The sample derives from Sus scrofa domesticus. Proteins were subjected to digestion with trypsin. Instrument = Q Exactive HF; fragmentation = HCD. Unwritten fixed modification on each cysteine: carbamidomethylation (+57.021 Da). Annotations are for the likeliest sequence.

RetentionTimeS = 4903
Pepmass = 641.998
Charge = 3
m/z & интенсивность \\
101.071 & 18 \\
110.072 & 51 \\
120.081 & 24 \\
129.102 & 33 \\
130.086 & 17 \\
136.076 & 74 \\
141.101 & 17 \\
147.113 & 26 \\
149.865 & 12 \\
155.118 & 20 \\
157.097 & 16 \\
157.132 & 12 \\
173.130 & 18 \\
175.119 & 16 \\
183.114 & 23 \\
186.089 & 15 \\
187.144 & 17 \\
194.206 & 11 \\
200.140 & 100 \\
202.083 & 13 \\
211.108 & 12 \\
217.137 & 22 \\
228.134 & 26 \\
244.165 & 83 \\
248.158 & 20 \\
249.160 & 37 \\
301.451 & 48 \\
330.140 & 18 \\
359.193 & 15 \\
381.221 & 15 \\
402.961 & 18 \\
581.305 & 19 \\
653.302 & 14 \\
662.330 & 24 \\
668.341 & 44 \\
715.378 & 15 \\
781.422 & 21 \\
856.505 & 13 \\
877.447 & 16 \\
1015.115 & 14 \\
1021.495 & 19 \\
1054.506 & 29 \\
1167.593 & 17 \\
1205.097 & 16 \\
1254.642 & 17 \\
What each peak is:
101.071,imm(Q)
110.072,imm(H)
129.102,y1-H2O
130.086,y1-NH3
147.113,y1
200.140,a2
202.083,internal-SN
211.108,b2-NH3
228.134,b2
244.165,y2
330.140,internal-SNQ
359.193,internal-SIGT
381.221,y3
581.305,y5
668.341,y6
781.422,y7
1054.506,y10
1167.593,y11
1254.642,y12
Match: NISNQLSIGTDLSAEHPK
Certainty: firm, 99%
Other possibilities: none close
Monoisotopic mass: 1922.9698 Da
Intensity explained: 51%
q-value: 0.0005
Neutral mass: 1922.972 Da
Stretches of unproven order: N1-I2, S3-L6, G9-D11, A14-E15